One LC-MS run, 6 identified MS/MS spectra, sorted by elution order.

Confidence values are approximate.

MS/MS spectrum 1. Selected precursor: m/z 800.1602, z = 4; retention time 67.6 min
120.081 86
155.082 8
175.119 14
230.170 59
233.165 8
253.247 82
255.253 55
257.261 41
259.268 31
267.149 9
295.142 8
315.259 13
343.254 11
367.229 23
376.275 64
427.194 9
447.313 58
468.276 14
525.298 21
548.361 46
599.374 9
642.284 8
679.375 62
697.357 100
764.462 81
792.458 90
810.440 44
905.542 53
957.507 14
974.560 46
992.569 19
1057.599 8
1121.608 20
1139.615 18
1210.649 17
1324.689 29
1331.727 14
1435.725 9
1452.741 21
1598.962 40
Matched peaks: [(376.275, "y1"), (447.313, "y2"), (548.361, "y3"), (697.357, "y4"), (810.440, "y5"), (957.507, "y6"), (367.229, "b1"), (468.276, "b2"), (525.298, "b3"), (679.375, "b5"), (792.458, "b6"), (905.542, "b7"), (992.569, "b8"), (1139.615, "b9"), (1210.649, "b10"), (1324.689, "b11"), (1452.741, "b13"), (974.560, "b8-H2O"), (1331.727, "b12-CH4SO"), (1435.725, "b13-NH3"), (764.462, "a6"), (155.082, "internal GP"), (267.149, "internal FF-CO"), (295.142, "internal FF"), (427.194, "internal PGTNG"), (120.081, "F immonium"), (230.170, "intact tag")]
Candidate: [+229.1629]-HTGPGILSM[+15.9949]ANAGPGTNGSQFFIC[+45.9877]TAK[+229.1629]
Probability: 90%

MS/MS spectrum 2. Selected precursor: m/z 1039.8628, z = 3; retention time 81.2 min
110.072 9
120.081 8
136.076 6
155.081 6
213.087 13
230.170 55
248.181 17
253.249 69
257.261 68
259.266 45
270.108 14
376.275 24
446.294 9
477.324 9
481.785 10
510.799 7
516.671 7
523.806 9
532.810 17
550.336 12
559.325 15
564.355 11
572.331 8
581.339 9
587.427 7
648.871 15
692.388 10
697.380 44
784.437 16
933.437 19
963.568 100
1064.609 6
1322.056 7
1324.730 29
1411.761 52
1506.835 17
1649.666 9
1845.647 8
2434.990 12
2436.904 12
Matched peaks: [(376.275, "y1"), (477.324, "y2"), (564.355, "y3"), (784.437, "y5"), (933.437, "y6"), (587.427, "b1"), (963.568, "b5"), (1064.609, "b6"), (532.810, "b6^2+"), (581.339, "b7^2+"), (1324.730, "b8"), (1411.761, "b9"), (523.806, "b6-H2O^2+"), (572.331, "b7-H2O^2+"), (697.380, "b9-H2O^2+"), (1506.835, "b10-H2O"), (155.081, "internal GP"), (213.087, "internal PD"), (270.108, "internal GPD"), (120.081, "F immonium"), (136.076, "Y immonium"), (230.170, "intact tag")]
Candidate: [+229.1629]-K[+229.1629]FGGDTPYSIMFGPDIC[+45.9877]GYSTK[+229.1629]
Probability: 90%

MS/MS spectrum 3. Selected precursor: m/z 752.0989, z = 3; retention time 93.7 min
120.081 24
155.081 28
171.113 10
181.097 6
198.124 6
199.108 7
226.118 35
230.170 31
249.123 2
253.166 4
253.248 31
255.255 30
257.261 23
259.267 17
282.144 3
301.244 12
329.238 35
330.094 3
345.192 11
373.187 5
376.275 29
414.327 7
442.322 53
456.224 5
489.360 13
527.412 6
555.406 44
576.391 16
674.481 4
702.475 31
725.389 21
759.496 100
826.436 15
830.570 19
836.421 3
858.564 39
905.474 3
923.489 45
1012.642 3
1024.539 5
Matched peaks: [(376.275, "y1"), (489.360, "y2"), (576.391, "y3"), (725.389, "y4"), (826.436, "y5"), (923.489, "y6"), (1024.539, "y7"), (329.238, "b1"), (442.322, "b2"), (555.406, "b3"), (702.475, "b4"), (759.496, "b5"), (858.564, "b6"), (1012.642, "b8"), (905.474, "y6-H2O"), (301.244, "a1"), (414.327, "a2"), (527.412, "a3"), (674.481, "a4"), (830.570, "a6"), (155.081, "internal PG"), (171.113, "internal TP-CO"), (181.097, "internal TP-H2O"), (199.108, "internal TP"), (226.118, "internal PGA"), (249.123, "internal FT"), (373.187, "internal PGAF"), (120.081, "F immonium"), (230.170, "intact tag")]
Candidate: [+229.1629]-VIIFGVPGAFTPTC[+45.9877]SLK[+229.1629]
Probability: 90%

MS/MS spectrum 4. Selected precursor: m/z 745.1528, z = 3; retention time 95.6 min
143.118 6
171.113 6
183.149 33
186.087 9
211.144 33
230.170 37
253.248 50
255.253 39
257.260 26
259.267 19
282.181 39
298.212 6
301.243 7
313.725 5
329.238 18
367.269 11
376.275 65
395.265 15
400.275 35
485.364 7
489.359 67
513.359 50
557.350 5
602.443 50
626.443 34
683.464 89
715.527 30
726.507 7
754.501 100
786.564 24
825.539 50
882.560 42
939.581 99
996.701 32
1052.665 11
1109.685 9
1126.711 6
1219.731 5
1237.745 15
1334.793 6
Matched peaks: [(376.275, "y1"), (489.359, "y2"), (602.443, "y3"), (715.527, "y4"), (786.564, "y5"), (996.701, "y7"), (329.238, "b1"), (400.275, "b2"), (513.359, "b3"), (626.443, "b4"), (683.464, "b5"), (754.501, "b6"), (825.539, "b7"), (882.560, "b8"), (939.581, "b9"), (1052.665, "b10"), (1109.685, "b11"), (1237.745, "b12"), (1334.793, "b13"), (1219.731, "b12-H2O"), (301.243, "a1"), (485.364, "a3"), (726.507, "a6"), (143.118, "internal LG-CO"), (171.113, "internal LG"), (183.149, "internal PL-CO"), (186.087, "internal GQ"), (211.144, "internal PL"), (282.181, "internal PLA"), (298.212, "internal ALL"), (395.265, "internal PLAL"), (230.170, "intact tag")]
Candidate: [+229.1629]-VALLGAAGGIGQPLALLIK[+229.1629]
Probability: 99%

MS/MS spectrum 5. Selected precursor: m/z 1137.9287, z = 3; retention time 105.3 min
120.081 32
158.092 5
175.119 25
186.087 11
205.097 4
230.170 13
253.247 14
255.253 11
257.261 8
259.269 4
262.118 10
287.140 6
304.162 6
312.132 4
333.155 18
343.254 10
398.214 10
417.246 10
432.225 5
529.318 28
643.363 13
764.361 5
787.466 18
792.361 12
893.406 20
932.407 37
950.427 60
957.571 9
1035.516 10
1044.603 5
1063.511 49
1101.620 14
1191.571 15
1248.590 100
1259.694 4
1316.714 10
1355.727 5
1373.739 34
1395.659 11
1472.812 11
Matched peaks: [(175.119, "y1"), (304.162, "y2"), (417.246, "y3"), (787.466, "y7"), (957.571, "y9"), (1044.603, "y10"), (1101.620, "y11"), (1259.694, "y13"), (1316.714, "y14"), (1373.739, "y15"), (1472.812, "y16"), (343.254, "b1"), (529.318, "b3"), (643.363, "b4"), (792.361, "b5"), (893.406, "b6"), (950.427, "b7"), (1063.511, "b8"), (1191.571, "b9"), (1248.590, "b10"), (1395.659, "b11"), (158.092, "y1-NH3"), (1355.727, "y15-H2O"), (764.361, "a5"), (1035.516, "a8"), (186.087, "internal QG"), (205.097, "internal GF"), (262.118, "internal FN"), (333.155, "internal QGF"), (432.225, "internal VFNA"), (120.081, "F immonium"), (230.170, "intact tag")]
Candidate: [+229.1629]-LADNC[+45.9877]TGLQGFLVFNAVGGGTGSGLGSLLLER
Probability: 90%

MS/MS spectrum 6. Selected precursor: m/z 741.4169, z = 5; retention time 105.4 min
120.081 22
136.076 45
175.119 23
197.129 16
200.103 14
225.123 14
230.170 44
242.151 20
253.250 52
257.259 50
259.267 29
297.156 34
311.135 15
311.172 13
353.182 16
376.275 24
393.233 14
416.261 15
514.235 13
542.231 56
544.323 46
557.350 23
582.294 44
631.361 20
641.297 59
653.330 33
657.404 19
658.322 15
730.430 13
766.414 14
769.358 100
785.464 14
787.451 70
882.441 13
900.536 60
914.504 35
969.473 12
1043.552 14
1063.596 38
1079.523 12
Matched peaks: [(376.275, "y1"), (582.294, "y3"), (653.330, "y4"), (766.414, "y5"), (631.361, "b4"), (730.430, "b5"), (787.451, "b6"), (900.536, "b7"), (1063.596, "b8"), (242.151, "internal IAG"), (297.156, "internal PAQ"), (311.172, "internal VPGG"), (136.076, "Y immonium"), (230.170, "intact tag")]
Candidate: [+229.1629]-SINSVGLYVPGGTAVLPSTALMLAVPAQIAGC[+45.9877]K[+229.1629]
Probability: 90%

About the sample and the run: Sample source (organism): Lathyrus oleraceus subsp. oleraceus. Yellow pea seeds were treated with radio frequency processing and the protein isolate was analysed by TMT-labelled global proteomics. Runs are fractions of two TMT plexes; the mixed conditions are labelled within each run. Sample details: material: seed protein isolate. Proteolytic enzyme: trypsin. The instrument in this experiment was Q Exactive.